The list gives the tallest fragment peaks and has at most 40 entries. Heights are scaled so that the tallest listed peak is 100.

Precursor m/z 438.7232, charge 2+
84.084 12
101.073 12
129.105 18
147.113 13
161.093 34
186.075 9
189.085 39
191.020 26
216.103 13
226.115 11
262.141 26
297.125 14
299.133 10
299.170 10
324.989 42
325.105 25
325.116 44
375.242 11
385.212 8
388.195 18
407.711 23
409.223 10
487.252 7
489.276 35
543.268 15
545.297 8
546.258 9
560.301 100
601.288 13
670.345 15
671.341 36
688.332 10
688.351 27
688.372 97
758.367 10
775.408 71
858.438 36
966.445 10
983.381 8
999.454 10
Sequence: TSQANLDK
Match probability: 99%
Modified residues: none; Formula: C35H61N11O15; Monoisotopic mass: 875.4349 Da; Share of listed intensity explained: 57%; Bonds covered: 6 of 7; From protein: Zinc protease PqqE (pqqE, O25656); Measured neutral mass: 875.432 Da; Order not shown by the fragments: N5-L6
Assigned peaks:
84.084 12 unassigned
101.073 12 imm Q
129.105 18 unassigned
147.113 13 y1
161.093 34 a2
186.075 9 unassigned
189.085 39 b2
191.020 26 unassigned
216.103 13 unassigned
226.115 11 unassigned
262.141 26 y2
297.125 14 unassigned
299.133 10 b3-H2O
299.170 10 int. ANL
324.989 42 unassigned
325.105 25 unassigned
325.116 44 unassigned
375.242 11 unassigned
385.212 8 unassigned
388.195 18 y7++
407.711 23 unassigned
409.223 10 unassigned
487.252 7 unassigned
489.276 35 y4
543.268 15 y5-NH3
545.297 8 unassigned
546.258 9 unassigned
560.301 100 y5
601.288 13 unassigned
670.345 15 y6-H2O
671.341 36 y6-NH3
688.332 10 unassigned
688.351 27 unassigned
688.372 97 y6
758.367 10 y7-NH3
775.408 71 y7
858.438 36 unassigned
966.445 10 unassigned
983.381 8 unassigned
999.454 10 unassigned

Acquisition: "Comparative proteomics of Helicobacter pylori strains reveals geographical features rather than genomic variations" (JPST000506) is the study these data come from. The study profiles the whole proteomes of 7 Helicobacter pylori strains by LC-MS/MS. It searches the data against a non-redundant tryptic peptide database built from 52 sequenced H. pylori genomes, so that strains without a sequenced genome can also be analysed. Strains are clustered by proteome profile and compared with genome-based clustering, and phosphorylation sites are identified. Sample details: organism: Helicobacter pylori. For digestion, trypsin was used.